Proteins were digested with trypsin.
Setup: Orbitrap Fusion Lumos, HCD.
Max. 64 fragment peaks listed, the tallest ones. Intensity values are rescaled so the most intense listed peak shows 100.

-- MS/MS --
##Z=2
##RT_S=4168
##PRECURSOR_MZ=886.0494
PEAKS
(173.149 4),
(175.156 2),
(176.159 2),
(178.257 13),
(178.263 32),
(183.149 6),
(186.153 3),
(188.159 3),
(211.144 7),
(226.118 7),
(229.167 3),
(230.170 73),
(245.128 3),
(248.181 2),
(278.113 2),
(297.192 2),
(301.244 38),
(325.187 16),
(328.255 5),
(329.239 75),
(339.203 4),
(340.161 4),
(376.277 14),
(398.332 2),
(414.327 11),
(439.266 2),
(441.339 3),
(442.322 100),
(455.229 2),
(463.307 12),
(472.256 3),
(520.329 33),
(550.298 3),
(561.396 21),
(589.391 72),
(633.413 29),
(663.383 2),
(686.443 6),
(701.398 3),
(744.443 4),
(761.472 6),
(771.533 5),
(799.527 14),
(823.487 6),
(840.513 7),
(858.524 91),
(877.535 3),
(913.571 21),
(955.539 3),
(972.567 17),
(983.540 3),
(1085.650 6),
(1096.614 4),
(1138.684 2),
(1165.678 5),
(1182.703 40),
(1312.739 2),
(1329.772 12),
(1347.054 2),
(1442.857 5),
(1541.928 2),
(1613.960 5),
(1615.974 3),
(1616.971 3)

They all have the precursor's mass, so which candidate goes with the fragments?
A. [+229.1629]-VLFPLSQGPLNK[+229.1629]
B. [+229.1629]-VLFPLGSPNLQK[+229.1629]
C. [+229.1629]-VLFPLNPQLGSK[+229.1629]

The answer is C. Counting the matched b and y ions gives 11 for A, 11 for B and 18 for C.

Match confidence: firm, 99%
What each peak is: 183.149 (PL-28 internal) | 211.144 (PL internal) | 226.118 (PQ internal) | 230.170 (cleaved tag) | 245.128 (FP internal) | 301.244 (a1) | 325.187 (PLN internal) | 329.239 (b1) | 339.203 (PQL internal) | 340.161 (NPQ internal) | 376.277 (y1) | 414.327 (a2) | 442.322 (b2) | 463.307 (y2) | 472.256 (FPLN internal) | 520.329 (y3) | 550.298 (PLNPQ internal) | 561.396 (a3) | 589.391 (b3) | 633.413 (y4) | 663.383 (PLNPQL internal) | 686.443 (b4) | 744.443 (y5-17) | 761.472 (y5) | 771.533 (a5) | 799.527 (b5) | 840.513 (y6-18) | 858.524 (y6) | 877.535 (prec-17^2) | 913.571 (b6) | 955.539 (y7-17) | 972.567 (y7) | 1085.650 (y8) | 1138.684 (b8) | 1165.678 (y9-17) | 1182.703 (y9) | 1312.739 (y10-17) | 1329.772 (y10) | 1442.857 (y11)